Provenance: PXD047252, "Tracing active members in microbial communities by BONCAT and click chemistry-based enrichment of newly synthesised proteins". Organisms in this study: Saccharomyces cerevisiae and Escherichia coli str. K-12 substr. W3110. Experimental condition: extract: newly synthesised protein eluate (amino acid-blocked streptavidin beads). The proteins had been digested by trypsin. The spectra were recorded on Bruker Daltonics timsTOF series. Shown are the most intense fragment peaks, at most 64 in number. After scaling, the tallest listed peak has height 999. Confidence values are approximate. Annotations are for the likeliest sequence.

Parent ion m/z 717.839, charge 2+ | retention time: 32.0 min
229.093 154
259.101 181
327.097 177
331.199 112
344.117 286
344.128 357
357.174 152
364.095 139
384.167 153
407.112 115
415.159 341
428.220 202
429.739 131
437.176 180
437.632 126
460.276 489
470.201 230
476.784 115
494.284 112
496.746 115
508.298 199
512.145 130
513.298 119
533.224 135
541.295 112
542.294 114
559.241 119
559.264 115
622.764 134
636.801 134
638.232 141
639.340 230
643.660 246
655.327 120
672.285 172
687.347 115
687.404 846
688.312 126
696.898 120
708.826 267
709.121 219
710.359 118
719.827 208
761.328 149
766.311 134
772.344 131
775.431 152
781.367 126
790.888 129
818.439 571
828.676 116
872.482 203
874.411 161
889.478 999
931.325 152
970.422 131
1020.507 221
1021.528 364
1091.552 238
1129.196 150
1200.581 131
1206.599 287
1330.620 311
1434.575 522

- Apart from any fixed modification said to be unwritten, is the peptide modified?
  No.

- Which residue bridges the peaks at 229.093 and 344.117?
  The two peaks differ by 115.024; this matches aspartate (D), residue mass 115.027.

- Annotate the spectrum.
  [(229.093, "b2"), (327.097, "b3-NH3"), (344.117, "b3"), (357.174, "int(GAVE)"), (415.159, "b4"), (460.276, "y4"), (687.404, "y7"), (708.826, "precursor-H2O++"), (818.439, "y8"), (889.478, "y9"), (1020.507, "y10"), (1091.552, "y11"), (1206.599, "y12")]

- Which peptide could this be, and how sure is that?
  NNDAMAMGAVEALK (very high)

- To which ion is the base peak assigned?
  The annotation at m/z 889.478 is y9, which stands for the last 9 residues (AMGAVEALK), charge 1+.

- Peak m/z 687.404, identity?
  m/z 687.404 is assigned as y7, that is, the last 7 residues (GAVEALK), charge 1+.